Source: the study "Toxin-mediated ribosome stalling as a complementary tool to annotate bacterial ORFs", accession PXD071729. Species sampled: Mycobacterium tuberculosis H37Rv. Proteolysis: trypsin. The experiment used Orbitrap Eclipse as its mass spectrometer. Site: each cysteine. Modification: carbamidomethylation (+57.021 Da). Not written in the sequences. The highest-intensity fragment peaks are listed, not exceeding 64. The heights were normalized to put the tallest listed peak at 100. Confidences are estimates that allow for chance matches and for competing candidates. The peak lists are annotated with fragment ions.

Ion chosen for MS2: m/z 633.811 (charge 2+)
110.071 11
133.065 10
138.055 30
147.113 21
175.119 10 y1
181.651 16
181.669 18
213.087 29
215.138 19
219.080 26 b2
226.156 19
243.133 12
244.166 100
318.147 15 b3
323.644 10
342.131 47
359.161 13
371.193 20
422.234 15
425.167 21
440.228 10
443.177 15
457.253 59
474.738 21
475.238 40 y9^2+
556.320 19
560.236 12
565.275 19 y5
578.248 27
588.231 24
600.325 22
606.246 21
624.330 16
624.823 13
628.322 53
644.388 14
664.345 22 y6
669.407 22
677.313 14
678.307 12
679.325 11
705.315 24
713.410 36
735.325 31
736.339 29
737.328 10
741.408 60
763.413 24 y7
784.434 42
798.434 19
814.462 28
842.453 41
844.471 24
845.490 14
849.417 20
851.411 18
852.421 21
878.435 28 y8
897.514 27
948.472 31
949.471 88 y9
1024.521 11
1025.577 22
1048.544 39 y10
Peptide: AM[Oxidation]VADVVGEFGR (prob. 0.99)
PTMs: oxidation on M2
Calculated mass: 1265.6074 Da
Cleavages seen: 7 of 11
Another precursor seems to contribute: LEQLDLVPANR (2+), giving b2 243.133, b3 371.193, y4 457.253, y5 556.320, y6 669.407, y7 784.434, y8 897.514, y9 1025.577